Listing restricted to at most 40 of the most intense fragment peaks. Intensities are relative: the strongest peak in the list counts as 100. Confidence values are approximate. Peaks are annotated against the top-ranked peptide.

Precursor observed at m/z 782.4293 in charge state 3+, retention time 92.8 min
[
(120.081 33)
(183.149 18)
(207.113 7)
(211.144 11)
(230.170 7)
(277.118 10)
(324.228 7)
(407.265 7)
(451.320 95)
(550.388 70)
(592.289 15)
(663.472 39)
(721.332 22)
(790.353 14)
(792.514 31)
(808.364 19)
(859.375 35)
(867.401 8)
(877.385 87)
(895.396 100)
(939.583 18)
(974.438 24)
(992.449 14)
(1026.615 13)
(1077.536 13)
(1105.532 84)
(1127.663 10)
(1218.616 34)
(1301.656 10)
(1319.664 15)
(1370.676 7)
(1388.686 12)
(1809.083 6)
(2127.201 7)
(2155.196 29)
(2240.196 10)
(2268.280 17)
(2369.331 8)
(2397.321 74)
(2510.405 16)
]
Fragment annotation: 120.081 imm F, 183.149 internal-PI-CO, 211.144 internal-PI, 277.118 internal-FE, 324.228 internal-PIL, 451.320 y1, 550.388 y2, 592.289 b3, 663.472 y3, 721.332 b4, 790.353 b5-H2O, 792.514 y4, 808.364 b5, 867.401 a6, 877.385 b6-H2O, 895.396 b6, 939.583 y5, 974.438 b7-H2O, 992.449 b7, 1026.615 y6, 1077.536 a8, 1105.532 b8, 1127.663 y7, 1218.616 b9, 1301.656 b10-H2O, 1319.664 b10, 1388.686 b11-H2O
Best candidate: (+304.21)-DGDESSPILTSFELVK(+304.21), probability 0.99
Error: +0.1 ppm | Share of listed intensity explained: 78% | Bond coverage: 13 of 15 | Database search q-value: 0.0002

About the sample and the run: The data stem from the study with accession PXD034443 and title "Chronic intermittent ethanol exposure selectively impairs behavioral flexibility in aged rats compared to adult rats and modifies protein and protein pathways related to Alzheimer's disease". The sample is from Rattus norvegicus. Sample details: material: hippocampus; time: young adult (8 weeks old at start); tmt mix: ethanol gavage and water gavage rats; fraction: 22. Digestion enzyme: trypsin. MS used: Q Exactive HF.